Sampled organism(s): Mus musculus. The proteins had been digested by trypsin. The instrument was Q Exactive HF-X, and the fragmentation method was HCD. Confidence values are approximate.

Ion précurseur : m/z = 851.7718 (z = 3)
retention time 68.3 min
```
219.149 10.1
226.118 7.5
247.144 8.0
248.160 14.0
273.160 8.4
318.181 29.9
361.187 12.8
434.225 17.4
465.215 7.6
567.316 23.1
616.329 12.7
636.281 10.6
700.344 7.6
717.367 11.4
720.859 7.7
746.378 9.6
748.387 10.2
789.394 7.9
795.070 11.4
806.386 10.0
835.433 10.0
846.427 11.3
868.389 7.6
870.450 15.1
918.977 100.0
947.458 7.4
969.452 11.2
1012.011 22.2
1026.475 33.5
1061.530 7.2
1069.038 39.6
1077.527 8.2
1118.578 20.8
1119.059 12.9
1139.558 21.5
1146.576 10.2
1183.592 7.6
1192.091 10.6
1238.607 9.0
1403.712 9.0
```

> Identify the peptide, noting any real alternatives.
AVFVNWPHLEEARVVAVSDGETK
ID confidence: confident, 99%

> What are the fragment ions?
219.15 is int VF-CO, 247.14 is int VF, 248.16 is y2, 318.18 is b3, 361.19 is int FVN, 434.23 is y4, 616.33 is y12^2+, 636.28 is y6, 700.34 is b6-NH3, 717.37 is b6, 795.07 is y21^3+, 806.39 is y8, 870.45 is y16^2+, 918.98 is y17^2+, 1012.01 is y18^2+, 1069.04 is y19^2+, 1118.58 is y20^2+, 1183.59 is y21-NH3^2+, 1192.09 is y21^2+